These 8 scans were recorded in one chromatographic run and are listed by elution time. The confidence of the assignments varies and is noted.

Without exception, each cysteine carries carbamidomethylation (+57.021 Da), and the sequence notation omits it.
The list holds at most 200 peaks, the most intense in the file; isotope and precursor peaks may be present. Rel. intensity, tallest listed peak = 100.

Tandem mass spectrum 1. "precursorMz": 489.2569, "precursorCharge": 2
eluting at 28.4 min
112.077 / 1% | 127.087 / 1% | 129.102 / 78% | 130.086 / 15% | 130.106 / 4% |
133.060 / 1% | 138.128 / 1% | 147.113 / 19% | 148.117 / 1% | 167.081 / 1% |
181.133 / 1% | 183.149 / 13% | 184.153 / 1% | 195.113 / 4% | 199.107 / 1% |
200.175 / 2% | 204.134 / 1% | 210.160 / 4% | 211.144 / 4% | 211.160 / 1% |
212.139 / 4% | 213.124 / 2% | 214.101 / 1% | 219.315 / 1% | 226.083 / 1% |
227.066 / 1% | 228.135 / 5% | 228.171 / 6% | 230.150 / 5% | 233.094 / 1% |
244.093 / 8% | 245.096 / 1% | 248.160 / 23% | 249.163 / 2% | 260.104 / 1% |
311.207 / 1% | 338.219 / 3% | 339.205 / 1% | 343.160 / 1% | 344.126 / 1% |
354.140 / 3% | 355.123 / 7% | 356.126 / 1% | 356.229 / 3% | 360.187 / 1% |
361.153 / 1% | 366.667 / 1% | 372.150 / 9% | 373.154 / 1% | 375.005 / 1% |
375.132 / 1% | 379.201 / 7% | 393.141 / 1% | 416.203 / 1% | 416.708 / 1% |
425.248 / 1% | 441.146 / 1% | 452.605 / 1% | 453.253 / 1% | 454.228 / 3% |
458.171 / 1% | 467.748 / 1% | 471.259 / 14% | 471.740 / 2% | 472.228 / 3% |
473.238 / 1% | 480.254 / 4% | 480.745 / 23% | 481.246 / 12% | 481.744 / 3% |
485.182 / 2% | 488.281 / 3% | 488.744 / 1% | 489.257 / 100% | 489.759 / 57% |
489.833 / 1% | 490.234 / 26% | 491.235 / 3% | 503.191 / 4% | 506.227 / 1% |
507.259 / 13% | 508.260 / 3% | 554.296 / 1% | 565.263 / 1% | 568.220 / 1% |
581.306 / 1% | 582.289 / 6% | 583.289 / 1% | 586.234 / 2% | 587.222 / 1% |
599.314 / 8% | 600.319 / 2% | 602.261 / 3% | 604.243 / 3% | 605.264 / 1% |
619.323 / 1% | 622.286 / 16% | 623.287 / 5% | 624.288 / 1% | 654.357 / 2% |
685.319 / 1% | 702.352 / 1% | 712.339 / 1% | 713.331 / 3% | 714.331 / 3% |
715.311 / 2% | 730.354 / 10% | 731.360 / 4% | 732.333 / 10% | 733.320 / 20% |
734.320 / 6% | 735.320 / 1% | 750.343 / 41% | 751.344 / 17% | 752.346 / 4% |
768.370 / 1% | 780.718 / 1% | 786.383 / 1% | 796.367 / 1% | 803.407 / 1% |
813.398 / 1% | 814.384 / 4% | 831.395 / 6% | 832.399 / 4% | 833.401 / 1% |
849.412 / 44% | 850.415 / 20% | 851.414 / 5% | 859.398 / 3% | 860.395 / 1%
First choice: KVQDQMTK
Estimated confidence: 0.99
Also possible: n/a
Peak labels: y1 = 147.113, y2 = 248.160, y3 = 379.201, y4 = 507.259, y5 = 622.286, y6 = 750.343, y7 = 849.412, b2 = 228.171, b3 = 356.229, b4 = 471.259, b5 = 599.314, b6 = 730.354, b7 = 831.395, b7++ = 416.203, y1-H2O = 129.102, y1-NH3 = 130.086, y2-H2O = 230.150, y5-NH3 = 605.264, y6-H2O = 732.333, y6-NH3 = 733.320, y6-H2O++ = 366.667, b2-H2O = 210.160, b2-NH3 = 211.144, b3-H2O = 338.219, b3-NH3 = 339.205, b4-NH3 = 454.228, b5-H2O = 581.306, b5-NH3 = 582.289, b6-H2O = 712.339, b6-NH3 = 713.331, b7-H2O = 813.398, a2 = 200.175, a7 = 803.407, precursor-H2O++ = 480.254, precursor-NH3++ = 480.745, precursor++ = 489.257, int(VQ) = 228.135, int(MT) = 233.094, int(QD) = 244.093, int(QM) = 260.104, int(VQD) = 343.160, int(QMT) = 361.153, int(QDQ) = 372.150, int(DQM) = 375.132, int(QDQM) = 503.191, y1-H2O isotope = 130.106, y1 isotope = 148.117, int(QD) isotope = 245.096, y2 isotope = 249.163, int(QDQ) isotope = 373.154, b7++ isotope = 416.708, precursor-NH3++ isotope = 481.246, precursor-NH3++ 2nd isotope = 481.744, precursor++ isotope = 489.759, y4 isotope = 508.260, b5-NH3 isotope = 583.289, b5 isotope = 600.319, y5 isotope = 623.287, y5 2nd isotope = 624.288, b6-NH3 isotope = 714.331, b6 isotope = 731.360, y6-NH3 isotope = 734.320, y6-NH3 2nd isotope = 735.320, y6 isotope = 751.344, y6 2nd isotope = 752.346, b7 isotope = 832.399, b7 2nd isotope = 833.401, y7 isotope = 850.415, y7 2nd isotope = 851.414

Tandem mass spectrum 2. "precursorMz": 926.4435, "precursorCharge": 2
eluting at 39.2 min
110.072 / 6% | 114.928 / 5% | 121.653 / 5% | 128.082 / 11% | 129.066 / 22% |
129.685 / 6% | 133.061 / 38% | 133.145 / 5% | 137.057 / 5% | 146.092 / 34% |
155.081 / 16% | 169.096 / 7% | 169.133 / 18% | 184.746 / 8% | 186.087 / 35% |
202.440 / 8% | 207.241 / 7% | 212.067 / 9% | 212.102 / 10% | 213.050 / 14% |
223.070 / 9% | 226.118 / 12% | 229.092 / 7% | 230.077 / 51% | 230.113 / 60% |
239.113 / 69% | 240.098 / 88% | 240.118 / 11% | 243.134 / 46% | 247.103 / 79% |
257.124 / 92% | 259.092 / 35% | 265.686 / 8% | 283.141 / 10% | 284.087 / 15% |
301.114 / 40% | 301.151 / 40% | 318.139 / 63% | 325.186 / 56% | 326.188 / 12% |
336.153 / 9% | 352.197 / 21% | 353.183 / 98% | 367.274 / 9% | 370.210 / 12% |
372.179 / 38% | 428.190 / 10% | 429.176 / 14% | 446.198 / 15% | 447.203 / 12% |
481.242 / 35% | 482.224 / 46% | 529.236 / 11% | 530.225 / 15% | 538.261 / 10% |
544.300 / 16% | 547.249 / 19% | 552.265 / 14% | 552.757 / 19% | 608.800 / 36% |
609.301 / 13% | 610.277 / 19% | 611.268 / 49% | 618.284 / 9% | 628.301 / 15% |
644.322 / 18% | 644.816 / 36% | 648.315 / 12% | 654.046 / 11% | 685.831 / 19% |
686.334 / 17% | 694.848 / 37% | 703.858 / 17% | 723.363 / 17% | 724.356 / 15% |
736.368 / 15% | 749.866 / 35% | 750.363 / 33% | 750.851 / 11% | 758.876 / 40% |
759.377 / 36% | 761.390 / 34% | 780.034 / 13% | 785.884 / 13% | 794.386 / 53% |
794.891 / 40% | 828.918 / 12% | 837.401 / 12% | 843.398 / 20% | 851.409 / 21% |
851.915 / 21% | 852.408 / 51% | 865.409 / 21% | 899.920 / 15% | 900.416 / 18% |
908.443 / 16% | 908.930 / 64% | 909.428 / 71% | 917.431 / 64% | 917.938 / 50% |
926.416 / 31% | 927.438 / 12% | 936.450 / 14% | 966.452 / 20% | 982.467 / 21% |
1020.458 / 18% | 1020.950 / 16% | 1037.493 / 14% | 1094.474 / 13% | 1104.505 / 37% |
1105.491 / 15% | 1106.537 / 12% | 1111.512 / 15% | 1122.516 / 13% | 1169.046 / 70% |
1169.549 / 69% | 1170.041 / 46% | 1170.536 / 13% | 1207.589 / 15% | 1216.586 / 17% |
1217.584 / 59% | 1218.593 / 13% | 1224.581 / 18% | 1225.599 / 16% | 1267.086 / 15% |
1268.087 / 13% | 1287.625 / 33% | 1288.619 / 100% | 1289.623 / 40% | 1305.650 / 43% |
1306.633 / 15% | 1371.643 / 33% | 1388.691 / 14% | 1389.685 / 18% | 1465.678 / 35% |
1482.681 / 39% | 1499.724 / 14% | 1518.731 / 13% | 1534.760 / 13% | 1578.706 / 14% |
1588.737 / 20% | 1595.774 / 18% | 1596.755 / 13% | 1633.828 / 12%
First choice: QQIEELENHLATQANN
Estimated confidence: 0.99
Also possible: n/a
Peak labels: y1 = 133.061, y2 = 247.103, y3 = 318.139, y4 = 446.198, y5 = 547.249, y6 = 618.284, y9 = 982.467, y10 = 1111.512, y11 = 1224.581, y13 = 1482.681, y14 = 1595.774, b2 = 257.124, b3 = 370.210, b5 = 628.301, b11 = 1305.650, b12++ = 703.858, b13 = 1534.760, y2-H2O = 229.092, y2-NH3 = 230.077, y3-NH3 = 301.114, y4-H2O = 428.190, y4-NH3 = 429.176, y5-H2O = 529.236, y5-NH3 = 530.225, y8-NH3 = 851.409, y10-NH3 = 1094.474, y11-NH3 = 1207.589, y13-NH3 = 1465.678, b2-H2O = 239.113, b2-NH3 = 240.098, b3-H2O = 352.197, b3-NH3 = 353.183, b4-H2O = 481.242, b4-NH3 = 482.224, b5-H2O = 610.277, b5-NH3 = 611.268, b6-H2O = 723.363, b6-NH3 = 724.356, b7-H2O = 852.408, b8-H2O = 966.452, b9-NH3 = 1104.505, b9-H2O++ = 552.265, b9-NH3++ = 552.757, b10-H2O = 1216.586, b10-NH3 = 1217.584, b10-H2O++ = 608.800, b11-H2O = 1287.625, b11-NH3 = 1288.619, b11-H2O++ = 644.322, b11-NH3++ = 644.816, b12-H2O = 1388.691, b12-NH3 = 1389.685, b12-H2O++ = 694.848, b13-H2O++ = 758.876, b14-NH3 = 1588.737, b14-H2O++ = 794.386, precursor-H2O++ = 917.431, int(AN) = 186.087, int(TQ-H2O) = 212.102, int(TQ) = 230.113, int(IE) = 243.134, int(EE) = 259.092, int(ATQ-H2O) = 283.141, int(ATQ) = 301.151, int(IEE) = 372.179, H immonium = 110.072, b2-H2O isotope = 240.118, b10-H2O++ isotope = 609.301, b13-H2O++ isotope = 759.377, b14-H2O++ isotope = 794.891, precursor-H2O++ isotope = 917.938, b10-NH3 isotope = 1218.593, b11-NH3 isotope = 1289.623

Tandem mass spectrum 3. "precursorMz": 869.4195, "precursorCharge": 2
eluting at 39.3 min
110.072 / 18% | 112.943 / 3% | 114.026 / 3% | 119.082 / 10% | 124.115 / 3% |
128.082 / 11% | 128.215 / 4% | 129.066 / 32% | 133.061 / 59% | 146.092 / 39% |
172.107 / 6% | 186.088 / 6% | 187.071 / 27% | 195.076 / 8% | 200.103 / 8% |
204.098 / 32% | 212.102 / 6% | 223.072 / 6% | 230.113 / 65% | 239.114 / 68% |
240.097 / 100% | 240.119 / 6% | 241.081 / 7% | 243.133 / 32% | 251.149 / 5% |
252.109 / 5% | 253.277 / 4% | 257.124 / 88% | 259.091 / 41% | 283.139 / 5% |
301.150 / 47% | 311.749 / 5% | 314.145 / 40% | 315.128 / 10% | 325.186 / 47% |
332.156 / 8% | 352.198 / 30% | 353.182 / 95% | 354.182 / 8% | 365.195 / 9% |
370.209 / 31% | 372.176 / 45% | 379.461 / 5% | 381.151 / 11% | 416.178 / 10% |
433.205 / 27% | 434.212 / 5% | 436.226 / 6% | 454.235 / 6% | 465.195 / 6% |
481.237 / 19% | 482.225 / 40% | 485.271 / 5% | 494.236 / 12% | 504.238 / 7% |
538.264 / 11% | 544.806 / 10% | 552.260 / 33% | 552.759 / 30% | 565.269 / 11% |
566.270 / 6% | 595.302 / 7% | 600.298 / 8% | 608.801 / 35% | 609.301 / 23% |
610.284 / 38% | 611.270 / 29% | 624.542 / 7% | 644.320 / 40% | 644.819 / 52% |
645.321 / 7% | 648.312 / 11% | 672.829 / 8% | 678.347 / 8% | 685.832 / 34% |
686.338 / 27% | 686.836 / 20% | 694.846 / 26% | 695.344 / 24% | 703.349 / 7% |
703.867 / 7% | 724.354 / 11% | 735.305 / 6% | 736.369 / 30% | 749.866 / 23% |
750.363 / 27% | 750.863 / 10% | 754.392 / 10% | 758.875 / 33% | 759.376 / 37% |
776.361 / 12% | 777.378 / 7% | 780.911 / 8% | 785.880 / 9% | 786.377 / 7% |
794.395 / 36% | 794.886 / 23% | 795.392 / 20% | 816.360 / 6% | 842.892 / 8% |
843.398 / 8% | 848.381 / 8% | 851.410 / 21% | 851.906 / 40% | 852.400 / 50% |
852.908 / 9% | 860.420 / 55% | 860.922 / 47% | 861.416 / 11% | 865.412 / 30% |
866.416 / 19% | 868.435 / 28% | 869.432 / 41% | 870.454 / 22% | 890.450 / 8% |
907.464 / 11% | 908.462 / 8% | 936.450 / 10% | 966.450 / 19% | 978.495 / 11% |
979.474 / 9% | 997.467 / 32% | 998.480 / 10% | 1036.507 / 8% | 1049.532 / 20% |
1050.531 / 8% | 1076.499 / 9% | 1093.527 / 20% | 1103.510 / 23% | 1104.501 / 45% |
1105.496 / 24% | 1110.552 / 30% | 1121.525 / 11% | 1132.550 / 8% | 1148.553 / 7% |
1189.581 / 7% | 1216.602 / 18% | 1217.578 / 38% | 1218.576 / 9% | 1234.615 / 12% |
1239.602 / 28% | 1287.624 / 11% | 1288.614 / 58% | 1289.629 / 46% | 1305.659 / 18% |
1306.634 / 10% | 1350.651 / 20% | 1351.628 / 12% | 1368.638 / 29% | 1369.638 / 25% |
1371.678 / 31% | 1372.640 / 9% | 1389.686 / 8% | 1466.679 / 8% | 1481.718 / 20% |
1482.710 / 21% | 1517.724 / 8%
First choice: QQIEELENHLATQAN
Estimated confidence: 0.99
Also possible: n/a
Peak labels: y1 = 133.061, y2 = 204.098, y3 = 332.156, y4 = 433.205, y5 = 504.238, y7 = 754.392, y9 = 997.467, y10 = 1110.552, y11 = 1239.602, y12 = 1368.638, y13 = 1481.718, b2 = 257.124, b3 = 370.209, b9 = 1121.525, b10 = 1234.615, b11 = 1305.659, y2-H2O = 186.088, y2-NH3 = 187.071, y3-H2O = 314.145, y3-NH3 = 315.128, y4-NH3 = 416.178, y6-NH3 = 600.298, y7-H2O = 736.369, y8-NH3 = 851.410, y9-H2O = 979.474, y10-NH3 = 1093.527, y12-NH3 = 1351.628, b2-H2O = 239.114, b2-NH3 = 240.097, b3-H2O = 352.198, b3-NH3 = 353.182, b4-H2O = 481.237, b4-NH3 = 482.225, b5-H2O = 610.284, b5-NH3 = 611.270, b6-NH3 = 724.354, b7-H2O = 852.400, b8-H2O = 966.450, b9-H2O = 1103.510, b9-NH3 = 1104.501, b9-H2O++ = 552.260, b10-H2O = 1216.602, b10-NH3 = 1217.578, b10-H2O++ = 608.801, b11-H2O = 1287.624, b11-NH3 = 1288.614, b11-H2O++ = 644.320, b11-NH3++ = 644.819, b12-NH3 = 1389.686, b12-H2O++ = 694.846, b13-NH3 = 1517.724, b13-H2O++ = 758.875, b13-NH3++ = 759.376, b14-H2O++ = 794.395, b14-NH3++ = 794.886, precursor-H2O++ = 860.420, int(QA-CO) = 172.107, int(QA) = 200.103, int(TQ-H2O) = 212.102, int(TQ) = 230.113, int(EE-H2O) = 241.081, int(IE) = 243.133, int(HL) = 251.149, int(NH) = 252.109, int(EE) = 259.091, int(ATQ-H2O) = 283.139, int(ATQ) = 301.150, int(NHL) = 365.195, int(IEE) = 372.176, int(ENH) = 381.151, int(LENH) = 494.236, H immonium = 110.072, b2-H2O isotope = 240.119, b3-NH3 isotope = 354.182, y4 isotope = 434.212, b9-H2O++ isotope = 552.759, b10-H2O++ isotope = 609.301, b11-NH3++ isotope = 645.321, b12-H2O++ isotope = 695.344, b14-NH3++ isotope = 795.392, precursor-H2O++ isotope = 860.922, b9-NH3 isotope = 1105.496, b10-NH3 isotope = 1218.576, y12 isotope = 1369.638, y13 isotope = 1482.710

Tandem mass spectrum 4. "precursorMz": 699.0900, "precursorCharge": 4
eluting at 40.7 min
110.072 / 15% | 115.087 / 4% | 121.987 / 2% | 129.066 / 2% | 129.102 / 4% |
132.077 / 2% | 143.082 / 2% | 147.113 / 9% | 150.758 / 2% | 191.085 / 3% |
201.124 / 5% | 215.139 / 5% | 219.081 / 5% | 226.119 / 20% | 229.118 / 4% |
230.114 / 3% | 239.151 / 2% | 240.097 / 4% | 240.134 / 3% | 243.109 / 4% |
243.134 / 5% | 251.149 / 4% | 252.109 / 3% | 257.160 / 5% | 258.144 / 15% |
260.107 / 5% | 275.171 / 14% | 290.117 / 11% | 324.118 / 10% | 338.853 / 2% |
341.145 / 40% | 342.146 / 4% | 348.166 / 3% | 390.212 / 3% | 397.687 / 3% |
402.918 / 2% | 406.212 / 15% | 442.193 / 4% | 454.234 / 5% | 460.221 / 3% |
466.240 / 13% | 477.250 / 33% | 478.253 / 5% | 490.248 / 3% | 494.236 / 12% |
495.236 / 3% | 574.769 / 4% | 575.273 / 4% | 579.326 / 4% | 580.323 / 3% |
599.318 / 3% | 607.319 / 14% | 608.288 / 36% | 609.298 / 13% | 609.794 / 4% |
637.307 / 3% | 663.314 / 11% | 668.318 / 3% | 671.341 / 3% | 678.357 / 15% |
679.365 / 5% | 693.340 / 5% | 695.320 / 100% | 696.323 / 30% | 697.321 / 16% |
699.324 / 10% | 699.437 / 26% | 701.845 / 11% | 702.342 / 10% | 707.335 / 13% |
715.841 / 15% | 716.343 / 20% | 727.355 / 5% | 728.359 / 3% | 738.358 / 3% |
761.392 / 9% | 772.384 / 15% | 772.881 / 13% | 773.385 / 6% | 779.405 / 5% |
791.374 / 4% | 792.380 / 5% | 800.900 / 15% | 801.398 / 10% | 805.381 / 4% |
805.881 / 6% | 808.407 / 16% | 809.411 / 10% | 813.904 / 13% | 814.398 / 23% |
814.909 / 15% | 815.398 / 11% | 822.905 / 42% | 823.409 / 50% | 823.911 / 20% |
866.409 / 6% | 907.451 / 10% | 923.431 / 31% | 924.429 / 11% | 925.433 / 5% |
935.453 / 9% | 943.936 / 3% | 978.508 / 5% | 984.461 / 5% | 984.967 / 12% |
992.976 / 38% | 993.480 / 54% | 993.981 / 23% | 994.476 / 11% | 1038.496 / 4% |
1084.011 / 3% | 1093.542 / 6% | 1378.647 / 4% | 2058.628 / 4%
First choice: LENHLATQANNSHITPQDLSMAMQK selected as M+1
Estimated confidence: 0.90
Also possible: n/a
Peak labels: y1 = 147.113, y2 = 275.171, y3 = 406.212, y4 = 477.250, y5 = 608.288, y6 = 695.320, y6++ = 348.166, y7 = 808.407, y8 = 923.431, y10++ = 574.769, b2 = 243.134, b4 = 494.236, b5 = 607.319, b6 = 678.357, b7 = 779.405, b8++ = 454.234, b9 = 978.508, b13++ = 715.841, b14++ = 772.384, b15++ = 822.905, b18++ = 992.976, y1-H2O = 129.102, y2-H2O = 257.160, y2-NH3 = 258.144, y4-NH3 = 460.221, y7-NH3 = 791.374, b7-H2O = 761.392, b13-NH3++ = 707.335, b15-H2O++ = 813.904, b15-NH3++ = 814.398, b18-NH3++ = 984.461, a2 = 215.139, a4 = 466.240, a5 = 579.326, int(SM-CO) = 191.085, int(LS) = 201.124, int(SM) = 219.081, int(PQ) = 226.119, int(DL) = 229.118, int(TQ) = 230.114, int(HL) = 251.149, int(NH) = 252.109, int(MQ) = 260.107, int(SMA) = 290.117, int(PQD) = 341.145, int(TPQD) = 442.193, H immonium = 110.072, int(PQD) isotope = 342.146, y4 isotope = 478.253, b4 isotope = 495.236, y10++ isotope = 575.273, b6 isotope = 679.365, y6 isotope = 696.323, y6 2nd isotope = 697.321, b13++ isotope = 716.343, b14++ isotope = 772.881, b14++ 2nd isotope = 773.385, y7-NH3 isotope = 792.380, y7 isotope = 809.411, b15++ isotope = 823.409, b15++ 2nd isotope = 823.911, y8 isotope = 924.429, y8 2nd isotope = 925.433, b18-NH3++ isotope = 984.967, b18++ isotope = 993.480, b18++ 2nd isotope = 993.981, b18++ 3rd isotope = 994.476

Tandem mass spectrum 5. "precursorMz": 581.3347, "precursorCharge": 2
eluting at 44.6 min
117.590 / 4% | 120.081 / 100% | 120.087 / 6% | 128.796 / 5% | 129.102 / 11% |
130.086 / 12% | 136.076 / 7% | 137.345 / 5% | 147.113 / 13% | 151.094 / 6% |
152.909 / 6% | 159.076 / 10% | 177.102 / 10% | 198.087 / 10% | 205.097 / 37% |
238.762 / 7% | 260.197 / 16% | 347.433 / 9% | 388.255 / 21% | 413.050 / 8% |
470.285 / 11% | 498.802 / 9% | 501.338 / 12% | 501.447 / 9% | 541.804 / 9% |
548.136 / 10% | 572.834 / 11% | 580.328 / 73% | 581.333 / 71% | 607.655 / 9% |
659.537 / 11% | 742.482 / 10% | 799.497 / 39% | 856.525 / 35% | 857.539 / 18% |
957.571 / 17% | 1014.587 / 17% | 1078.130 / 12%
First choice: FGTGGQLLQLK
Estimated confidence: 0.99
Also possible: n/a
Peak labels: y1 = 147.113, y2 = 260.197, y3 = 388.255, y4 = 501.338, y6 = 742.482, y7 = 799.497, y8 = 856.525, y9 = 957.571, y10 = 1014.587, b2 = 205.097, y1-H2O = 129.102, y1-NH3 = 130.086, y9-H2O++ = 470.285, a2 = 177.102, precursor++ = 581.333, int(GT) = 159.076, F immonium = 120.081

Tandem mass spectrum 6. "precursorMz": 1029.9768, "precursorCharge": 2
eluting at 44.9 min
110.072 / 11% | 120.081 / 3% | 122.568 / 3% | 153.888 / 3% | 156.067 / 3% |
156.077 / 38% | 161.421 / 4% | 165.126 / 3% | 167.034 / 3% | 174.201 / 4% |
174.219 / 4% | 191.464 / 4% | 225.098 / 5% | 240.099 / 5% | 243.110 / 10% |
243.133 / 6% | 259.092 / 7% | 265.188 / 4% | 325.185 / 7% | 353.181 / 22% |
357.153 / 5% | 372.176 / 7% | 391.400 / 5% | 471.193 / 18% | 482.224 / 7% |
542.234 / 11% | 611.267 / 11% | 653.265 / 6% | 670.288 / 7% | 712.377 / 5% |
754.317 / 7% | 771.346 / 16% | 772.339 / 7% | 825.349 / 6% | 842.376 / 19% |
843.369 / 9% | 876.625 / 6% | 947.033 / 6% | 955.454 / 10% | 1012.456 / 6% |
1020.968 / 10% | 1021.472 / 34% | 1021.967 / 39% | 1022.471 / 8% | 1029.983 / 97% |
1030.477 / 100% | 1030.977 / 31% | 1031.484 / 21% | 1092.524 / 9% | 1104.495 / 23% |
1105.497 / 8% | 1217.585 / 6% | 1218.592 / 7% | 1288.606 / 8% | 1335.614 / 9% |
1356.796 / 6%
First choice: (-17.03)-QQIEELENHLATQANNSH
Estimated confidence: 0.99
Also possible: n/a
Peak labels: y1 = 156.077, y2 = 243.110, y3 = 357.153, y4 = 471.193, y5 = 542.234, y6 = 670.288, y7 = 771.346, y8 = 842.376, y9 = 955.454, y10 = 1092.524, y12 = 1335.614, b2 = 240.099, b3 = 353.181, b4 = 482.224, b5 = 611.267, b9 = 1104.495, b10 = 1217.585, b11 = 1288.606, y2-H2O = 225.098, y6-NH3 = 653.265, y7-NH3 = 754.317, y8-NH3 = 825.349, a3 = 325.185, precursor-H2O++ = 1020.968, precursor-NH3++ = 1021.472, precursor++ = 1029.983, int(IE) = 243.133, int(EE) = 259.092, int(IEE) = 372.176, H immonium = 110.072, precursor-NH3++ isotope = 1021.967, precursor-NH3++ 2nd isotope = 1022.471, precursor++ isotope = 1030.477, precursor++ 2nd isotope = 1030.977, precursor++ 3rd isotope = 1031.484, b9 isotope = 1105.497, b10 isotope = 1218.592

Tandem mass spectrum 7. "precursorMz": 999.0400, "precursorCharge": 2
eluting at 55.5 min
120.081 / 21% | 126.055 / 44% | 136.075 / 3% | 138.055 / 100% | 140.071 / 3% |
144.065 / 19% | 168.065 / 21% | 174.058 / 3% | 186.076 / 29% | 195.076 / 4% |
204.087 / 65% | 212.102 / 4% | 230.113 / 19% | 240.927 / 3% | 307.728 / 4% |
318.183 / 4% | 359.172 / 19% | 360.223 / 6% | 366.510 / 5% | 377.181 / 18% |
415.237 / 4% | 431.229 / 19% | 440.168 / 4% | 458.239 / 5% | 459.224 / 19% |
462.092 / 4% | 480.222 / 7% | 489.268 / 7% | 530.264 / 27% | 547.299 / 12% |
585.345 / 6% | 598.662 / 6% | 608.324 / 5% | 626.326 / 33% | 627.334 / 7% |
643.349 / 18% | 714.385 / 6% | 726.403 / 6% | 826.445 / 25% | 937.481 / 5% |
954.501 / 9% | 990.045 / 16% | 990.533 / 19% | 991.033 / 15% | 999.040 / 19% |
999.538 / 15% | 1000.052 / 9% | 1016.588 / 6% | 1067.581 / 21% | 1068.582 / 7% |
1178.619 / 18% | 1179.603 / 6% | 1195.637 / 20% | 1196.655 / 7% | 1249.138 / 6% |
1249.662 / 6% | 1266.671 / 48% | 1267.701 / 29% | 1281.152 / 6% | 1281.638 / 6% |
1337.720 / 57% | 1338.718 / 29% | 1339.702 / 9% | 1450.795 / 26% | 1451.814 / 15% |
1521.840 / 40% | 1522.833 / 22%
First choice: QTFVALAAQLQSIHENVK
Estimated confidence: 0.99
Also possible: n/a
Peak labels: y3 = 360.223, y4 = 489.268, y5 = 626.326, y7 = 826.445, y8 = 954.501, y9 = 1067.581, y10 = 1195.637, y11 = 1266.671, y12 = 1337.720, y13 = 1450.795, y14 = 1521.840, b2 = 230.113, b3 = 377.181, y5-H2O = 608.324, y8-NH3 = 937.481, y10-NH3 = 1178.619, y11-NH3 = 1249.662, b2-H2O = 212.102, b3-H2O = 359.172, b4-H2O = 458.239, b4-NH3 = 459.224, b5-NH3 = 530.264, b6-NH3 = 643.349, b7-NH3 = 714.385, precursor-H2O++ = 990.045, precursor-NH3++ = 990.533, precursor++ = 999.040, int(FVA) = 318.183, int(HENV) = 480.222, F immonium = 120.081, y5 isotope = 627.334, precursor-NH3++ isotope = 991.033, precursor++ isotope = 999.538, y9 isotope = 1068.582, y12 isotope = 1338.718, y14 isotope = 1522.833

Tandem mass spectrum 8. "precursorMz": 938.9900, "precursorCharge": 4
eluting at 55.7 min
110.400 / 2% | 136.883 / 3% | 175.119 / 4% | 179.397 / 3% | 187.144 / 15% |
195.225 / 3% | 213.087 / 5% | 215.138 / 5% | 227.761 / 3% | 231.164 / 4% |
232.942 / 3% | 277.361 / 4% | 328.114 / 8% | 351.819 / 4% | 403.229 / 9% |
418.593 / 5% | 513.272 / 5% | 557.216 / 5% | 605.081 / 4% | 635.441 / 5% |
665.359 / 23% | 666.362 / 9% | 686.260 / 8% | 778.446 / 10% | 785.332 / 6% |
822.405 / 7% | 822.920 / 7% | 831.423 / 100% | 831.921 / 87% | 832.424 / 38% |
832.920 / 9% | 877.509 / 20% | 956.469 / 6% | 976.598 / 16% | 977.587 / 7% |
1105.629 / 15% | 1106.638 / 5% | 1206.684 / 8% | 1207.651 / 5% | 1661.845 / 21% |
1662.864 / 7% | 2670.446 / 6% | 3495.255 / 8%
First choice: HKVLGGNQTLTVNVEGTKTLPDDQTEVVIYVVER selected as M+1
Estimated confidence: 0.25
Also possible: HKVLGGN(+0.98)QTLTVNVEGTKTLPDDQTEVVIYVVER (confidence 0.20); HKVLGGNQTLTVN(+0.98)VEGTKTLPDDQTEVVIYVVER (confidence 0.20); HKVLGGNQ(+0.98)TLTVNVEGTKTLPDDQTEVVIYVVER (confidence 0.20)
Peak labels, taking the likeliest candidate: y1 = 175.119, y3 = 403.229, y5 = 665.359, y6 = 778.446, y7 = 877.509, y8 = 976.598, y9 = 1105.629, y10 = 1206.684, y14 = 1661.845, y14++ = 831.423, y14-H2O++ = 822.405, y14-NH3++ = 822.920, int(TL-CO) = 187.144, int(PD) = 213.087, int(TL) = 215.138, int(PDD) = 328.114, int(PDDQTE) = 686.260, y5 isotope = 666.362, y14++ isotope = 831.921, y14++ 2nd isotope = 832.424, y14++ 3rd isotope = 832.920, y9 isotope = 1106.638

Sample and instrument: The sample analysed here came from Homo sapiens. Fragmented using HCD.